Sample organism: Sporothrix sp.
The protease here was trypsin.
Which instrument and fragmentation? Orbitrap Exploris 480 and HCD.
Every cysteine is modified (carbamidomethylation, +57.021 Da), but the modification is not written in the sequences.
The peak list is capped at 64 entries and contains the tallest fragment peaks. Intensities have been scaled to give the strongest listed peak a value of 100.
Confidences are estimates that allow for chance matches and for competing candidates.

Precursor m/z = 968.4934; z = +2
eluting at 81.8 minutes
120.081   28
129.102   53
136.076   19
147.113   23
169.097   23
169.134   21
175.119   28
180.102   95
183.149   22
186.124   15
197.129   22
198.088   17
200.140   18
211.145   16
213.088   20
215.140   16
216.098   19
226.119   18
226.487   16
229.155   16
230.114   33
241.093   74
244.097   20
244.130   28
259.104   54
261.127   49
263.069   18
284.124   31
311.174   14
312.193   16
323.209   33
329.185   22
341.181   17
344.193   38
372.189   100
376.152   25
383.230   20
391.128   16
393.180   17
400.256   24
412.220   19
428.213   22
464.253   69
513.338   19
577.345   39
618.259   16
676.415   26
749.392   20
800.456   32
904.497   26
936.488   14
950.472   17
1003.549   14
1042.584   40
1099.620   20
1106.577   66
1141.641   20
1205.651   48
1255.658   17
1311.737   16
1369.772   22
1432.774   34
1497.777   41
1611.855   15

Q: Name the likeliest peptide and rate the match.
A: IM[Oxidation]DQGGLVSDDIVIGM[Oxidation]IK
Confidence in the match: 0.99

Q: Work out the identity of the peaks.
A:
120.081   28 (unassigned)
129.102   53 (y1-H2O+)
136.076   19 (unassigned)
147.113   23 (y1+)
169.097   23 (unassigned)
169.134   21 (unassigned)
175.119   28 (unassigned)
180.102   95 (unassigned)
183.149   22 (unassigned)
186.124   15 (unassigned)
197.129   22 (b2-CH4SO+)
198.088   17 (unassigned)
200.140   18 (unassigned)
211.145   16 (unassigned)
213.088   20 (unassigned)
215.140   16 (unassigned)
216.098   19 (unassigned)
226.119   18 (unassigned)
226.487   16 (unassigned)
229.155   16 (unassigned)
230.114   33 (unassigned)
241.093   74 (unassigned)
244.097   20 (unassigned)
244.130   28 (unassigned)
259.104   54 (unassigned)
261.127   49 (b2+)
263.069   18 (unassigned)
284.124   31 (unassigned)
311.174   14 (unassigned)
312.193   16 (unassigned)
323.209   33 (unassigned)
329.185   22 (unassigned)
341.181   17 (unassigned)
344.193   38 (unassigned)
372.189   100 (unassigned)
376.152   25 (b3+)
383.230   20 (unassigned)
391.128   16 (int. M[Oxidation]DQ)
393.180   17 (unassigned)
400.256   24 (y4-CH4SO+)
412.220   19 (unassigned)
428.213   22 (unassigned)
464.253   69 (y4+)
513.338   19 (y5-CH4SO+)
577.345   39 (y5+)
618.259   16 (b6+)
676.415   26 (y6+)
749.392   20 (unassigned)
800.456   32 (unassigned)
904.497   26 (unassigned)
936.488   14 (p-CH4SO++)
950.472   17 (unassigned)
1003.549   14 (unassigned)
1042.584   40 (y10-CH4SO+)
1099.620   20 (unassigned)
1106.577   66 (y10+)
1141.641   20 (y11-CH4SO+)
1205.651   48 (y11+)
1255.658   17 (unassigned)
1311.737   16 (unassigned)
1369.772   22 (unassigned)
1432.774   34 (y14+)
1497.777   41 (unassigned)
1611.855   15 (y16-CH4SO+)

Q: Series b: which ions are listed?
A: b2, b3 and b6.